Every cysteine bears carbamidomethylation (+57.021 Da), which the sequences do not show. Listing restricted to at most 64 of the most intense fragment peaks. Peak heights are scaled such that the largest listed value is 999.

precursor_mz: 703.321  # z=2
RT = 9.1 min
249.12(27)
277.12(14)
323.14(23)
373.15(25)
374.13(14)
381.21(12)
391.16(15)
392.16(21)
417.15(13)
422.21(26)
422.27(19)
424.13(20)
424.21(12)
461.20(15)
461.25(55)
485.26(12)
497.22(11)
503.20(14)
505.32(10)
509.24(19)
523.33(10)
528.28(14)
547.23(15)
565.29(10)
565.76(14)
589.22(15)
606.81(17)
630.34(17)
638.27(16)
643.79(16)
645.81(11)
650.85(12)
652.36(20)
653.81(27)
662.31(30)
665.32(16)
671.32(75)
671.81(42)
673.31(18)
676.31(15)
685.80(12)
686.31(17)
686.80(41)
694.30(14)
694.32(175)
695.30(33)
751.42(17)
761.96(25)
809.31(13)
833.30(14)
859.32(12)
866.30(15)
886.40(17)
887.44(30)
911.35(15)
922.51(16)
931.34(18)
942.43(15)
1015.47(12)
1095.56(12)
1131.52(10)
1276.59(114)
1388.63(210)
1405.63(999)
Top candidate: EFNESM[Oxidation]ETFKK - 99%
Modified residues: oxidation on M6
Elemental formula: C61H92N14O22S
Theoretical neutral mass: 1404.6231 Da
Matched intensity: 58%
Bonds covered: 6 of 10
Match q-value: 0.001
From protein: Protein SEY1 (SEY1, Q99287)
Species: Saccharomyces cerevisiae
Observed mass: 1404.627 Da
Order taken from the database: E4-M6, F9-K11
Labelled peaks: y3 = 422.27, y4 = 523.33, y5 = 652.36, y8 = 1015.47, y10 = 1276.59, b2 = 277.12, b3 = 391.16, y4-H2O = 505.32, b3-H2O = 373.15, b3-NH3 = 374.13, b5-H2O = 589.22, a2 = 249.12, parent-CH4SO²⁺ = 671.32, parent-H2O²⁺ = 694.32, parent = 1405.63

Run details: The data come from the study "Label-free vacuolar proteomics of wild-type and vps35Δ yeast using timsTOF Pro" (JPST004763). The sample originates from Saccharomyces cerevisiae. Conditions of this sample: strain: BY4741; material: isolated vacuoles; genotype: wild type; time: stationary phase. Enzymatic digestion was performed using trypsin. For these measurements the instrument was timsTOF Pro.